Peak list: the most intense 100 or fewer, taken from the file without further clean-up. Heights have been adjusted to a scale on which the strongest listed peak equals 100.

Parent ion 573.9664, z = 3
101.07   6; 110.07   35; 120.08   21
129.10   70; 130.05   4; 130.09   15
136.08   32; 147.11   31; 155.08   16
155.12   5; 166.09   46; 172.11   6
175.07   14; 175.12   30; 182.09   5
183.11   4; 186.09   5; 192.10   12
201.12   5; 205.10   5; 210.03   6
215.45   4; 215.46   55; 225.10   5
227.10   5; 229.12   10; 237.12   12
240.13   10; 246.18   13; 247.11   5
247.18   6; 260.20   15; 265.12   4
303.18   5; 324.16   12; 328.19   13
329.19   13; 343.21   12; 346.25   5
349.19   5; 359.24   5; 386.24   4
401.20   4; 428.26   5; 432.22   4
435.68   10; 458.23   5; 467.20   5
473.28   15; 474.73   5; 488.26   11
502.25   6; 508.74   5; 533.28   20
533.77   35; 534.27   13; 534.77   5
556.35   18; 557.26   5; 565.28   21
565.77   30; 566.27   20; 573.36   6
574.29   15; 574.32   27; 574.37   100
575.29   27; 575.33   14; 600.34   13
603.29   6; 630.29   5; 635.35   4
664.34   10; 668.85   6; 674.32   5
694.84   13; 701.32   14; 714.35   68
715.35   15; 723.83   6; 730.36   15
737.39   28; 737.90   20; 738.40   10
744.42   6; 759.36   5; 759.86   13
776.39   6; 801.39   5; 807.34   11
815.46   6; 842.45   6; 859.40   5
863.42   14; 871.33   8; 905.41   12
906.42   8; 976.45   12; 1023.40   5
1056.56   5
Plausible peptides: {"VM[Oxidation]GFLADKKPEQGQR": "99%"}
PTMs: oxidation on M2; Elemental formula: C74H122N22O23S; Monoisotopic mass: 1718.8774 Da; Error: -0.0 ppm; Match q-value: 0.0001; Protein match: Cleavage and polyadenylation specificity factor subunit 3 (CPSF3, Q9UKF6); Observed mass: 1718.877 Da; Residues the ladder does not order: V1-M2, G3-F4, L5-K8, P10-E11, Q12-G13
Marked peaks:
y1+ 175.12
y2+ 303.18
y4+ 488.26
y6+ 714.35
y7+ 842.45
y11++ 635.35
y13++ 737.39
b2+ 247.11
b2-CH4SO+ 183.11
b3-CH4SO+ 240.13
imm. Q 101.07
imm. F 120.08
y6+ iso1 715.35
y13++ iso1 737.90
y13++ iso2 738.40

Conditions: The sample: material: SDS-PAGE gel band of immunoprecipitate; treatment: immunoprecipitation with monoclonal antibody; extract: antibody pull-down, in-gel digest. Digestion protease: trypsin. Fragmentation method: HCD.